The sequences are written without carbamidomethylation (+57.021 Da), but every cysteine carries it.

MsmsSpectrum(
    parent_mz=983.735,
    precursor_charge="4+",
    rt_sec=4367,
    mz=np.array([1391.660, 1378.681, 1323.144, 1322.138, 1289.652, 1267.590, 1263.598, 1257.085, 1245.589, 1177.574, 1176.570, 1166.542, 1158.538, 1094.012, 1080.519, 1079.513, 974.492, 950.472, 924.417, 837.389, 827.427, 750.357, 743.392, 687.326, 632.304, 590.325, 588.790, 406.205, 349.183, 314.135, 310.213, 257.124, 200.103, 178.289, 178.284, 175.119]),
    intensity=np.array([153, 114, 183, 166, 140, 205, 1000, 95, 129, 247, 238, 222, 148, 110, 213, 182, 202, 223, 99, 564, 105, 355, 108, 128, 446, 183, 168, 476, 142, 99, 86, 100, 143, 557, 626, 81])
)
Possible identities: {"AQGINETLFMALITLESQENHSIQPSELSCALGSSR": "99%"}
PTMs: only the fixed ones | Elemental formula: C166H271N47O59S2 | Monoisotopic mass: 3930.9092 Da | Matched intensity: 76% | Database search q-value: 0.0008 | Precursor neutral mass: 3930.911 Da | Order not shown by the fragments: A1-Q2, I4-L8, M10-A11, I13-L15, S17-I23, A31-L32
Ion assignments:
175.119 y1
200.103 b2
257.124 b3
314.135 int. PSE
349.183 y3
406.205 y4
590.325 y6
632.304 y12²⁺
687.326 y13-H2O²⁺
750.357 y7
827.427 b8
837.389 y8
950.472 y9
974.492 b9
1079.513 y10
1080.519 y10 M+1
1094.012 y20²⁺
1158.538 y21²⁺
1166.542 y11
1176.570 b11
1177.574 b11 M+1
1245.589 y12-H2O
1257.085 y23-NH3²⁺
1263.598 y12
1289.652 b12
1322.138 y24²⁺
1378.681 y25²⁺
1391.660 y13

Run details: Sample from Escherichia coli. Conditions of this sample: run type: fraction series; strain: K12; material: affinity pull-down eluate from cell lysate; genotype: SPA-tagged nusG; treatment: anti-FLAG pull-down, bait NusG; extract: sulfo-SDA crosslinked tryptic peptides, peptide size exclusion fraction; fraction: SEC fraction 05. The protein sample was treated with trypsin for digestion. Measurements were performed with Orbitrap Fusion Lumos as the instrument.